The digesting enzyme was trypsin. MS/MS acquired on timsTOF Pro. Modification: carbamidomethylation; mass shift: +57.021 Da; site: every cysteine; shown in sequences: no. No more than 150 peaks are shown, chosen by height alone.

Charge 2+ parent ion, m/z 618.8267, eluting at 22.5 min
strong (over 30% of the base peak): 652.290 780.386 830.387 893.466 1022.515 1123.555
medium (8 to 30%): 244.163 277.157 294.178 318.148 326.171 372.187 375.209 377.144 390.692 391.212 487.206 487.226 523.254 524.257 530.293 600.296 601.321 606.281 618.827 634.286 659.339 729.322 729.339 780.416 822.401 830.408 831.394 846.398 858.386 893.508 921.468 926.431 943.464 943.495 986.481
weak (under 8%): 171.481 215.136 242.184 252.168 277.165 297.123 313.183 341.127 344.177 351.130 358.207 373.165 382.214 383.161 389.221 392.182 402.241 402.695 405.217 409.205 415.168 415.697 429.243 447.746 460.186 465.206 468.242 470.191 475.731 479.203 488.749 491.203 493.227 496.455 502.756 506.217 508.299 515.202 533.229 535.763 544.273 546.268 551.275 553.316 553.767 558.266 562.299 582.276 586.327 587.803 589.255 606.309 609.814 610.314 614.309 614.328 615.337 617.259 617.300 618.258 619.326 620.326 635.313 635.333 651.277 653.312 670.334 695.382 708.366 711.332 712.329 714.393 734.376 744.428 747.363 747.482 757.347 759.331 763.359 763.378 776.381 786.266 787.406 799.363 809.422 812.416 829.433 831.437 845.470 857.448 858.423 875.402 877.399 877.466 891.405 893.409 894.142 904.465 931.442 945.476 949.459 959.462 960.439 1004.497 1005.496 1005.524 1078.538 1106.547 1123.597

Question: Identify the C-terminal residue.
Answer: K = lysine.

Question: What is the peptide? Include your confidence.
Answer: ITEIKENDFK, 99%

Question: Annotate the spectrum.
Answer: 780.386 (y6), 1123.555 (y9), 1022.515 (y8), 652.290 (y5), 893.466 (y7), 634.286 (y5-H2O), 294.178 (y2), 523.254 (y4), 326.171 (b3-H2O), 377.144 (internal NDF), 943.464 (b8), 524.257 (y4 13C), 372.187 (internal KEN), 390.692 (y6^2), 926.431 (b8-NH3), 277.157 (y2-NH3), 344.177 (b3), 409.205 (y3), 1005.496 (y8-NH3), 506.217 (y4-NH3), 242.184 (internal IK), 553.767 (y9-NH3^2), 392.182 (y3-NH3), 1004.497 (y8-H2O), 610.314 (precursor-NH3^2), 609.814 (precursor-H2O^2), 215.136 (b2), 763.359 (y6-NH3), 1106.547 (y9-NH3), 502.756 (y8-H2O^2), 714.393 (b6)
Likely co-fragmented peptide: M(+15.99)VAVYETANPK [z=2] - 244.163 (y2), 318.148 (b3), 358.207 (y3), 429.243 (y4), 530.293 (y5)